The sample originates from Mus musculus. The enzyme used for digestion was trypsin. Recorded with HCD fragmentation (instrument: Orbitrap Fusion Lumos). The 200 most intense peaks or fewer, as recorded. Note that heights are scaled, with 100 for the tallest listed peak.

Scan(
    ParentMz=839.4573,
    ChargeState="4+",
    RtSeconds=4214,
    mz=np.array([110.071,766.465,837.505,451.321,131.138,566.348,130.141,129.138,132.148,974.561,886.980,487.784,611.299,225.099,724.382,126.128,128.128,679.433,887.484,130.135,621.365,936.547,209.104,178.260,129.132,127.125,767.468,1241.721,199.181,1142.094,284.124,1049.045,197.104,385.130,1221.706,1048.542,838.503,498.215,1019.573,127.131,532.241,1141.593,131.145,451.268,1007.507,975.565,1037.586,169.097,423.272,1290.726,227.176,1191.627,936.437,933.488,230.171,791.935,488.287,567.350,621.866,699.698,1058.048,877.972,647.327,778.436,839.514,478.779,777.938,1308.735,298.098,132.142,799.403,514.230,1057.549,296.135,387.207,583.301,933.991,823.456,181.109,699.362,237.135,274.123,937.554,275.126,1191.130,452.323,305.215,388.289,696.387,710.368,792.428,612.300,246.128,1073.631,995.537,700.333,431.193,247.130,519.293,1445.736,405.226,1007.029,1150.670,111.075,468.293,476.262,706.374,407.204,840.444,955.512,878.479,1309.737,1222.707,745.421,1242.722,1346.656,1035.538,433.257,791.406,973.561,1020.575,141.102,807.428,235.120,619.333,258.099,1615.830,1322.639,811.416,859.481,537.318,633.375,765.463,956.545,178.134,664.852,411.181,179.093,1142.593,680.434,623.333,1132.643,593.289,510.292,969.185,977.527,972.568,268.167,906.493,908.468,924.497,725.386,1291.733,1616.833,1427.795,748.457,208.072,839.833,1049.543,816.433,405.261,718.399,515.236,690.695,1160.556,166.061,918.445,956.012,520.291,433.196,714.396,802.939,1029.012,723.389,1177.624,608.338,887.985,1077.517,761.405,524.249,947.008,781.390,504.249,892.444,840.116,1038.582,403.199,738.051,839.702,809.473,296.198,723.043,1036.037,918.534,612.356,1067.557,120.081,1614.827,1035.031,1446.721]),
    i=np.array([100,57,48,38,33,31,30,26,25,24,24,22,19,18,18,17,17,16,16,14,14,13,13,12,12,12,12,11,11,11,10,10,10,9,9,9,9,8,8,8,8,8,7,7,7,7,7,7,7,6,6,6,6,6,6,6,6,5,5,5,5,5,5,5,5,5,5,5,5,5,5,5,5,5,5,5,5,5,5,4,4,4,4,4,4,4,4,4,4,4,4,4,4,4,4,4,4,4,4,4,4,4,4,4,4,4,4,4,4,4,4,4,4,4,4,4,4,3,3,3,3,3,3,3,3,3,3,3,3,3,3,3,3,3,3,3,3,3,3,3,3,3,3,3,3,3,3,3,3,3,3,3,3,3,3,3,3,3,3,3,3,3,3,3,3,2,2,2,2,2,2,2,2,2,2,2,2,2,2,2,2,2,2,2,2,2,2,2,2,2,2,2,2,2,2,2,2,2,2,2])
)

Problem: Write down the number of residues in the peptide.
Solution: The peptide is 28 residues long.

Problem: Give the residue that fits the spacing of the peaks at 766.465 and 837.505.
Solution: The distance between the peaks is 71.040, which fits the residue mass of alanine (A), 71.037.

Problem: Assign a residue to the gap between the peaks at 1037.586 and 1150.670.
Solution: The separation is 113.084, consistent with leucine or isoleucine (L/I) at residue mass 113.084.

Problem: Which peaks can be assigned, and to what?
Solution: 451.321 = y1 +K(+304.21), 566.348 = y2 +D, 679.433 = y3 +L, 766.465 = y4 +S, 837.505 = y5 +A, 974.561 = y6 +H, 487.784 = y6(2+), 1073.631 = y7 +V, 537.318 = y7(2+), 1241.721 = y9 +PA, 621.365 = y9(2+), 745.421 = y11(2+) +FT, 802.939 = y12(2+) +D, 886.980 = y14(2+) +PA, 955.512 = y15(2+) +H, 1067.557 = y17(2+) +SH, 227.176 = b2 +LL, 451.268 = b4 +SH, 611.299 = b5 +C(+57.02), 724.382 = b6 +L, 1037.586 = b9 +LVT, 519.293 = b9(2+), 1150.670 = b10 +L, 1221.706 = b11 +A, 1308.735 = b12 +S, 791.935 = b14(2+) +HH, 933.488 = b17(2+) +PAD, 1007.029 = b18(2+) +F, 1057.549 = b19(2+) +T, 1141.593 = b21(2+) +PA, 761.405 = b21(3+), 1191.130 = b22(2+) +V, 748.457 = y4-18, 956.545 = y6-18, 478.779 = y6-18(2+), 612.356 = y9-18(2+), 877.972 = y14-18(2+), 296.198 = b3-18, 433.257 = b4-18, 593.289 = b5-18, 706.374 = b6-18, 918.534 = b8-18, 1019.573 = b9-18, 510.292 = b9-18(2+), 1290.726 = b12-18, 1427.795 = b13-18, 714.396 = b13-18(2+), 1048.542 = b19-18(2+), 199.181 = a2, 423.272 = a4, 583.301 = a5, 696.387 = a6, 141.102 = internal PA-28, 169.097 = internal PA, 181.109 = internal HA-28, 197.104 = internal SH-28, 209.104 = internal HA, 225.099 = internal SH, 235.120 = internal HP, 237.135 = internal VH, 246.128 = internal C(+57.02)L-28, 247.130 = internal HH-28, 268.167 = internal PAV, 274.123 = internal C(+57.02)L, 275.126 = internal HH, 284.124 = internal PAD, 296.135 = internal ASH, 298.098 = internal HC(+57.02), 385.130 = internal SHC(+57.02), 387.207 = internal C(+57.02)LL, 405.226 = internal PAVH, 411.181 = internal HC(+57.02)L, 431.193 = internal PADF, 433.196 = internal ASHH, 476.262 = internal PAVHA, 498.215 = internal LSHC(+57.02), 532.241 = internal PADFT, 110.071 = Imm-H, 120.081 = Imm-F, 305.215 = cleaved tag, 126.128 = reporter, 127.125 = reporter, 127.131 = reporter, 128.128 = reporter, 129.132 = reporter, 129.138 = reporter, 130.135 = reporter, 130.141 = reporter, 131.138 = reporter, 131.145 = reporter, 132.142 = reporter, 132.148 = reporter, 111.075 = Imm-H+i, 452.323 = y1+i, 488.287 = y6(2+)+i, 567.350 = y2+i, 612.300 = b5+i, 621.866 = y9(2+)+i, 680.434 = y3+i, 725.386 = b6+i, 767.468 = y4+i, 838.503 = y5+i, 839.514 = y5+2i, 878.479 = y14-18(2+)+i, 887.484 = y14(2+)+i, 887.985 = y14(2+)+2i, 933.991 = b17(2+)+i, 956.012 = y15(2+)+i, 975.565 = y6+i, 1020.575 = b9-18+i, 1038.582 = b9+i, 1049.045 = b19-18(2+)+i, 1049.543 = b19-18(2+)+2i, 1058.048 = b19(2+)+i, 1142.094 = b21(2+)+i, 1142.593 = b21(2+)+2i, 1191.627 = b22(2+)+i, 1222.707 = b11+i, 1242.722 = y9+i, 1291.733 = b12-18+i, 1309.737 = b12+i

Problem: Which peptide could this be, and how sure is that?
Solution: LLSHC(+57.02)LLVTLASHHPADFTPAVHASLDK(+304.21) - confident

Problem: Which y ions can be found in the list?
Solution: y1, y2, y3, y4, y5, y6, y7, y9, y11, y12, y14, y15 and y17.

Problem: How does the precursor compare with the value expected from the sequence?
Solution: The expected m/z is 839.4543, making the error +3.6 ppm.

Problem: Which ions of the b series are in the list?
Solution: b2, b4, b5, b6, b9, b10, b11, b12, b14, b17, b18, b19, b21 and b22.